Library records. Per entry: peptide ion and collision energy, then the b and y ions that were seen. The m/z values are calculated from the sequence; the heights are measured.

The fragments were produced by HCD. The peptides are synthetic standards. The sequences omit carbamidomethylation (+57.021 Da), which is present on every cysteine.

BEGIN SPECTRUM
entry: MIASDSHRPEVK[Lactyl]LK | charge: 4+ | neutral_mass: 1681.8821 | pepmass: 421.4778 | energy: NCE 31
mass/charge|INTENSITY|Ion
147.113|100|y(1)
245.132|5|b(2)
260.197|7|y(2)
360.217|5|y(8)(3+)
371.663|3|b(7)(2+)
389.228|19|y(9)(3+)
427.570|2|y(10)(3+)
456.581|22|y(11)(3+)
460.313|2|y(3)
471.293|4|y(7)(2+)
480.260|28|y(12)(3+)
517.954|2|y(13)(3+)
539.822|5|y(8)(2+)
559.381|6|y(4)
583.338|18|y(9)(2+)
605.260|1|b(6)
640.852|23|y(10)(2+)
684.367|29|y(11)(2+)
688.424|6|y(5)
712.354|1|b(12)(2+)
719.886|26|y(12)(2+)
785.477|5|y(6)
END SPECTRUM

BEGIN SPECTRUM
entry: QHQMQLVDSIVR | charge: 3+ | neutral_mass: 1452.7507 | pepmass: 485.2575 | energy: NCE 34
mass/charge|INTENSITY|Ion
175.119|38|y(1)
266.125|14|b(2)
274.187|13|y(2)
327.145|6|b(5)(2+)
387.271|9|y(3)
394.183|19|b(3)
474.303|48|y(4)
525.224|19|b(4)
589.330|100|y(5)
653.282|22|b(5)
688.399|36|y(6)
766.366|15|b(6)
801.483|15|y(7)
END SPECTRUM

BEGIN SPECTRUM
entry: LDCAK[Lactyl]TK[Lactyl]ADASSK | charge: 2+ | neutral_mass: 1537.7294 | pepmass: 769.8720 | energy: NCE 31
mass/charge|INTENSITY|Ion
147.113|25|y(1)
229.118|26|b(2)
234.145|15|y(2)
321.177|25|y(3)
392.214|32|y(4)
507.241|36|y(5)
540.283|9|y(9)(2+)
578.278|40|y(6)
761.350|3|b(6)
778.394|49|y(7)
879.442|100|y(8)
1079.558|54|y(9)
1150.595|42|y(10)
END SPECTRUM

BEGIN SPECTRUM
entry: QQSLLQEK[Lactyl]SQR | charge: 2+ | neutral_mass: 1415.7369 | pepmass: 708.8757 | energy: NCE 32
mass/charge|INTENSITY|Ion
175.119|83|y(1)
257.124|19|b(2)
303.178|15|y(2)
344.156|15|b(3)
390.210|27|y(3)
457.241|5|b(4)
590.326|24|y(4)
719.368|61|y(5)
847.427|100|y(6)
960.511|95|y(7)
1073.595|47|y(8)
1160.627|74|y(9)
1288.686|2|y(10)
END SPECTRUM

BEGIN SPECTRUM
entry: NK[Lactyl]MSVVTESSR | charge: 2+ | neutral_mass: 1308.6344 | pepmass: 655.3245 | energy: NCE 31
mass/charge|INTENSITY|Ion
175.119|28|y(1)
262.151|5|y(2)
315.166|100|b(2)
316.657|1|b(5)(2+)
349.183|9|y(3)
446.207|23|b(3)
478.226|2|y(4)
481.237|2|b(8)(2+)
533.239|1|b(4)
568.269|1|b(10)(2+)
579.273|26|y(5)
678.342|40|y(6)
731.376|18|b(6)
777.410|13|y(7)
864.442|79|y(8)
995.483|87|y(9)
END SPECTRUM

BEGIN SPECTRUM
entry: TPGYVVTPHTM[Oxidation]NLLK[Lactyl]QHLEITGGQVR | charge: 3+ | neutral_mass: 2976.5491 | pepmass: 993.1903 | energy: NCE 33
mass/charge|INTENSITY|Ion
175.119|41|y(1)
199.108|19|b(2)
256.129|32|b(3)
419.193|40|b(4)
430.235|11|y(8)(2+)
516.289|35|y(5)
518.261|40|b(5)
555.307|18|y(10)(2+)
617.329|63|b(6)
617.337|63|y(6)
719.394|21|y(12)(2+)
730.421|45|y(7)
859.463|100|y(8)
972.547|84|y(9)
1082.071|11|y(18)(2+)
1109.606|90|y(10)
1130.597|39|y(19)(2+)
1230.655|10|y(21)(2+)
1231.641|11|b(21)(2+)
1237.665|59|y(11)
1437.781|48|y(12)
1438.758|35|y(25)(2+)
1550.865|32|y(13)
1663.949|12|y(14)
1777.992|10|y(15)
END SPECTRUM

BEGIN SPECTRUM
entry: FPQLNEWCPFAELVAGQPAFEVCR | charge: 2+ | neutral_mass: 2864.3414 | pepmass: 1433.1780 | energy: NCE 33
mass/charge|INTENSITY|Ion
175.119|14|y(1)
245.128|16|b(2)
335.150|11|y(2)
373.187|24|b(3)
434.218|17|y(3)
486.271|14|b(4)
563.261|11|y(4)
600.314|10|b(5)
710.329|14|y(5)
729.357|18|b(6)
781.366|6|y(6)
878.419|100|y(7)
915.436|12|b(7)
1006.477|8|y(8)
1063.499|46|y(9)
1075.467|13|b(8)
1134.536|62|y(10)
1233.604|28|y(11)
1346.688|32|y(12)
1475.731|22|y(13)
1546.768|15|y(14)
1693.837|7|y(15)
1790.889|60|y(16)
1950.920|22|y(17)
END SPECTRUM

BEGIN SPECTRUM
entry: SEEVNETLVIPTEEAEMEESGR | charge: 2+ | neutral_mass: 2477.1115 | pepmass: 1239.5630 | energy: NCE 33
mass/charge|INTENSITY|Ion
175.119|2|y(1)
217.082|9|b(2)
232.140|1|y(2)
319.172|7|y(3)
346.124|14|b(3)
445.193|4|b(4)
448.215|5|y(4)
559.236|1|b(5)
577.258|2|y(5)
688.278|4|b(6)
708.298|7|y(6)
739.327|1|y(13)(2+)
789.326|3|b(7)
837.341|2|y(7)
902.410|4|b(8)
908.378|8|y(8)
1001.479|2|b(9)
1037.420|5|y(9)
1166.463|2|y(10)
1267.511|3|y(11)
1364.563|100|y(12)
1477.647|33|y(13)
1576.716|17|y(14)
1689.800|7|y(15)
1790.848|5|y(16)
1919.890|1|y(17)
END SPECTRUM

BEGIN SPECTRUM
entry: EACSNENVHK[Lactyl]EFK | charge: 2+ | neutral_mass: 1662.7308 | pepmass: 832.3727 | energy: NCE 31
mass/charge|INTENSITY|Ion
147.113|72|y(1)
201.087|45|b(2)
294.181|53|y(2)
423.224|31|y(3)
562.193|16|b(5)
608.801|12|y(9)(2+)
623.340|97|y(4)
760.399|100|y(5)
859.467|20|y(6)
973.510|60|y(7)
1041.405|4|b(9)
1102.553|54|y(8)
1216.596|34|y(9)
1303.628|31|y(10)
END SPECTRUM